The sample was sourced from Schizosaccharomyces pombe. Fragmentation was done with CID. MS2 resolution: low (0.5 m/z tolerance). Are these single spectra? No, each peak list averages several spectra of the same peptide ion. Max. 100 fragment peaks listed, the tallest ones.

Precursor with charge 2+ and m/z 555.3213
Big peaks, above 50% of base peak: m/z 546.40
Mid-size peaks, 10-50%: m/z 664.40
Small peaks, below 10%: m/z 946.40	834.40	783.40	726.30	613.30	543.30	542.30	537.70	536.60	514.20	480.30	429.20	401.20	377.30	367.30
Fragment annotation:
| m/z | ion |
|---|---|
| 367.30 | y(3) |
| 429.20 | b(4)-17 |
| 480.30 | y(4) |
| 542.30 | b(5)-17 |
| 543.30 | b(5)-17 13C |
| 546.40 | precursor-18^2 |
| 613.30 | b(6)-17 |
| 664.40 | y(6) |
| 726.30 | b(7)-17 |
| 783.40 | b(8)-17 |
| 834.40 | y(8) |
Top hit: QFGLLAIGYK (prob. 0.90)
Formula: C54H84N12O13 | Matched intensity: 94% | Bond coverage: 4 of 9